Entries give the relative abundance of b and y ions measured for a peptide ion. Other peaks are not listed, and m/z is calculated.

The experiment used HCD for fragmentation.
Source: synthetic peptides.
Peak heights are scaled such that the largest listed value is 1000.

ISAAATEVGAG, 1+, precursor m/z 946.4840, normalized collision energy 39
147.076 <240> "y2"
201.123 <799> "b2"
204.098 <189> "y3"
272.160 <1000> "b3"
303.166 <187> "y4"
343.198 <667> "b4"
414.235 <179> "b5"
432.209 <32> "y5"
515.282 <84> "b6"
644.325 <65> "b7"
743.393 <19> "b8"

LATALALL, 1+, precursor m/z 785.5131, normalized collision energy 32
132.102 <12> "y1"
185.128 <343> "b2"
245.186 <154> "y2"
286.176 <553> "b3"
316.223 <32> "y3"
357.213 <1000> "b4"
429.307 <31> "y4"
470.297 <673> "b5"
541.334 <784> "b6"
654.419 <104> "b7"

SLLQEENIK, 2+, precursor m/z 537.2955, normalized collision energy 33
147.113 <831> "y1"
201.123 <1000> "b2"
437.237 <142> "y7²⁺"
442.266 <166> "b4"
503.282 <270> "y4"
632.325 <514> "y5"
760.384 <569> "y6"
873.468 <651> "y7"

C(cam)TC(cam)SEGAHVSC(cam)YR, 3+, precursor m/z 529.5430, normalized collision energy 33
175.119 <394> "y1"
262.086 <276> "b2"
338.182 <101> "y2"
411.190 <364> "y6²⁺"
475.219 <327> "y8²⁺"
539.740 <99> "y9²⁺"
583.256 <480> "y10²⁺"
585.245 <1000> "y4"
663.272 <592> "y11²⁺"
684.313 <710> "y5"
713.796 <119> "y12²⁺"
821.372 <292> "y6"
949.431 <161> "y8"